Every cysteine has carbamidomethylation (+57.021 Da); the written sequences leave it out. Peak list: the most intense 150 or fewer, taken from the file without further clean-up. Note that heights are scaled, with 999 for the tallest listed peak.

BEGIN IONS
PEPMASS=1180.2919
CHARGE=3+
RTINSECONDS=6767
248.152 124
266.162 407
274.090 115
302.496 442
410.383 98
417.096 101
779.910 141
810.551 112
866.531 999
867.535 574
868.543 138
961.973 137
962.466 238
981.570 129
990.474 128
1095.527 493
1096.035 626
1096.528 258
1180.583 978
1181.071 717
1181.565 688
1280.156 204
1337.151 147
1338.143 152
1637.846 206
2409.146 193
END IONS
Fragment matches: y8 (866.531), y9 +D (981.570), b2 +HK (266.162), b13^2 (779.910), b23^2 (1337.151), b2-H2O (248.152), y8 isotope (867.535), y8 2nd isotope (868.543)
Rank 1: HKPWLEPTYHGIVTENDNTVLLDPPLIALDK
P(correct): 0.60
Measured neutral mass: 3537.854 Da

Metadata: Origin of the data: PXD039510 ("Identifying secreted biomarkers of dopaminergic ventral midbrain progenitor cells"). The sample derives from Homo sapiens. The sample was digested using trypsin. Fragmentation mode: HCD.